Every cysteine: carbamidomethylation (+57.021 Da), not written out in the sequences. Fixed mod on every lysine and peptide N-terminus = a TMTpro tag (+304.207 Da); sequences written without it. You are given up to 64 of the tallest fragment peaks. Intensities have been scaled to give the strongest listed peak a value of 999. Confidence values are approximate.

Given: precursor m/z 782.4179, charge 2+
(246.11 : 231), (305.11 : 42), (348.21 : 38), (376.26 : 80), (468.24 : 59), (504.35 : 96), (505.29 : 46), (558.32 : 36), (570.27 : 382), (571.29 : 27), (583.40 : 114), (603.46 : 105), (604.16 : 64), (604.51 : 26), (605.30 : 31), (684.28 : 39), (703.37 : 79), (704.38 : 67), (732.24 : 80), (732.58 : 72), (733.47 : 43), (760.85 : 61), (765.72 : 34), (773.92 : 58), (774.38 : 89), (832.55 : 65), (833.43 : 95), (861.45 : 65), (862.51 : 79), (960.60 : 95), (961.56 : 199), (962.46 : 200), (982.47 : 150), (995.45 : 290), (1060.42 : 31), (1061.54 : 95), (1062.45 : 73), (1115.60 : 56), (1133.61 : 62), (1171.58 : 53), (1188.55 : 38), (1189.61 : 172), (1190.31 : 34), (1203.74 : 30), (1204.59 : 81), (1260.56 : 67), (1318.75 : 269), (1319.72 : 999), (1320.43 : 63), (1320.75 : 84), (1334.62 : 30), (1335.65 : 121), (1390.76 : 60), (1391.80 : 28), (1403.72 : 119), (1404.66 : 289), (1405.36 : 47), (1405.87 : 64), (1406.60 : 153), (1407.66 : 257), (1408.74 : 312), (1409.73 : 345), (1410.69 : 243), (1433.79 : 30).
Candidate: AQVEEVTAADAR - confident, 99%
Molecular formula: C59[13C]7H111N17[15N]2O24
Theoretical neutral mass: 1562.8225 Da
Cleavages seen: 9 of 11
Protein's organism: Streptomyces formicae
Neutral mass: 1562.821 Da
Residues the ladder does not order: A11-R12
Explained peaks: {"y2": 246.11, "b1": 376.26, "b2": 504.35, "b3": 603.46, "y7": 703.37, "b4": 732.58, "b4 iso1": 733.47, "y8": 832.55, "b5": 861.45, "b6": 960.60, "y9": 961.56, "b7": 1061.54, "b7 iso1": 1062.45, "b8-NH3": 1115.60, "y11-NH3": 1171.58, "y11": 1188.55, "b9": 1203.74, "b10": 1318.75}

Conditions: The biological material was derived from Streptomyces formicae. Experimental condition: material: whole-cell biomass; medium: SFM agar; time: 5 days growth. The digestion used trypsin. The fragmentation method was CID, and the measurements were made on Orbitrap Eclipse. Low-resolution MS/MS; allow 0.5 m/z on fragment masses.